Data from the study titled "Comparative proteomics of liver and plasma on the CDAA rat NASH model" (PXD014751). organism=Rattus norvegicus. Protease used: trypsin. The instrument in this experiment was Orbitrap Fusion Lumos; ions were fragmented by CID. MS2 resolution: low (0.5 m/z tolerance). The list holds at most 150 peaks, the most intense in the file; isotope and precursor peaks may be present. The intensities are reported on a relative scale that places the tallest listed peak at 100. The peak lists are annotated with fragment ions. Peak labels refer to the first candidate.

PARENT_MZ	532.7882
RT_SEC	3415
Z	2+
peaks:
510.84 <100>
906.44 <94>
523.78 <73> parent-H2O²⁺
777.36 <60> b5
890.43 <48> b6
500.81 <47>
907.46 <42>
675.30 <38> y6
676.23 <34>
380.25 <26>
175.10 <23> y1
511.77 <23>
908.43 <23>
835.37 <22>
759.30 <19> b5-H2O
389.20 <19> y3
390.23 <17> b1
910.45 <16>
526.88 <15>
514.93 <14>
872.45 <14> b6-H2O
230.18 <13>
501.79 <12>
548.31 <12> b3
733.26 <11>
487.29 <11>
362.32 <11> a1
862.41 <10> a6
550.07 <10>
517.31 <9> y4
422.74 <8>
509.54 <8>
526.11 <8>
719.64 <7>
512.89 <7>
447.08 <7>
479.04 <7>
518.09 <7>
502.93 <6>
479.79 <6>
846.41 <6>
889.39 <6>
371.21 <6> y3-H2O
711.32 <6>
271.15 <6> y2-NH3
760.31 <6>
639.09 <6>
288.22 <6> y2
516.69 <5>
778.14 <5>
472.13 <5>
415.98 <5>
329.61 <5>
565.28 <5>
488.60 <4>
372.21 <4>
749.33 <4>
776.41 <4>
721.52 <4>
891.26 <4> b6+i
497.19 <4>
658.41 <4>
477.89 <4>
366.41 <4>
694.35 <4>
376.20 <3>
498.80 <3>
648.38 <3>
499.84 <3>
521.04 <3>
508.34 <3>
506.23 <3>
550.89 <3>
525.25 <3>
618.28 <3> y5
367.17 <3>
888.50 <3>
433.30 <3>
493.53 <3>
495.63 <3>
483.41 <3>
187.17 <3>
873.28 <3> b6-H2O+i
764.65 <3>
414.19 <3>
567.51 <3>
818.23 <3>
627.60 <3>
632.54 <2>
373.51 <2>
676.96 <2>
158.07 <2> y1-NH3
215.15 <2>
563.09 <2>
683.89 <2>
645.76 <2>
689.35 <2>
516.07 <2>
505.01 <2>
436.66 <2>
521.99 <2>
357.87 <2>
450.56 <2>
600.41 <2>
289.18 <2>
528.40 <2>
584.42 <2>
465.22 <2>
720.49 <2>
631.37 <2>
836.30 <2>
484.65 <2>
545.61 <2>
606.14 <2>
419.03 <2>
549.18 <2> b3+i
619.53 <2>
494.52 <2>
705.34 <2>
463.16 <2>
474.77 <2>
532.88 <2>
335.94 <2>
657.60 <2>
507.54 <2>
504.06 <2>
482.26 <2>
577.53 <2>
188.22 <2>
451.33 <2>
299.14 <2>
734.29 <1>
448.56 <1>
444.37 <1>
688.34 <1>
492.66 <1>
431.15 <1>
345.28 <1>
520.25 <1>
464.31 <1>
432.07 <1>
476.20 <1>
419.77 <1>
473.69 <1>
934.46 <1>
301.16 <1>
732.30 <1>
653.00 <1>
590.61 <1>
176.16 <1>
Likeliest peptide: [+229.1629]-C[+57.0215]GTQTIR [99%]
Modifications: a TMT 6/10/11-plex tag on the N-terminus and carbamidomethylation on C1
Theoretical neutral mass: 1063.5647 Da
Share of listed intensity explained: 31%
Backbone bonds with an ion: 6 of 6
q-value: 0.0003
Residues whose order the peaks leave open: none